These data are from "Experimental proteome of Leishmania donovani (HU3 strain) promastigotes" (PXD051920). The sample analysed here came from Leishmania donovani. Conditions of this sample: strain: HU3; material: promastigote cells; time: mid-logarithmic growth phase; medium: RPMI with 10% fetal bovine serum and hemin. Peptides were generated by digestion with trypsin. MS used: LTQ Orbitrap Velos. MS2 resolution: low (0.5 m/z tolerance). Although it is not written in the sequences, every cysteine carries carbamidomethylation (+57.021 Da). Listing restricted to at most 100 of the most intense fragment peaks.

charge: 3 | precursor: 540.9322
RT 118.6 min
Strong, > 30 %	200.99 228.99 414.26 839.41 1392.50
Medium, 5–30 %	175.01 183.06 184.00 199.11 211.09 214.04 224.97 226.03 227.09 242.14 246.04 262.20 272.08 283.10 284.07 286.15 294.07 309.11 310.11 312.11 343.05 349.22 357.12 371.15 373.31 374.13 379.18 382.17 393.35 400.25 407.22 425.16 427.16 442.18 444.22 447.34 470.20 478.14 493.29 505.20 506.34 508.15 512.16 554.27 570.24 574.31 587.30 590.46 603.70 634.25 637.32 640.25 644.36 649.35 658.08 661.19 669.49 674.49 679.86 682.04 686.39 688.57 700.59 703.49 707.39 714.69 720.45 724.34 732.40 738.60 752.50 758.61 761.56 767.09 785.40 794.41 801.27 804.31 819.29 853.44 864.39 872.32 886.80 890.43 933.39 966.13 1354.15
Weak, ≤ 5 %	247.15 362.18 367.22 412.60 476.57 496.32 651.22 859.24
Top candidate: VENVVNFSASFDHR 99%
Calculated monoisotopic mass: 1619.7692 Da; Mass error: +3.4 ppm; Backbone bonds with an ion: 10 of 13; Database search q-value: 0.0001
Peak assignments: y1 (175.01), a2 (200.99), b2-H2O (211.09), y3 2+ (214.04), b2 (228.99), y2-H2O (294.07), y2 (312.11), b3 (343.05), b4-NH3 (425.16), y3 (427.16), b4 (442.18), y4 (574.31), y10 2+ (590.46), b6-H2O (637.32), y11 2+ (640.25), y5 (661.19), y13-H2O 2+ (752.50), y13 2+ (761.56), y7-H2O (801.27), y7 (819.29), b8-NH3 (872.32), y12 (1392.50)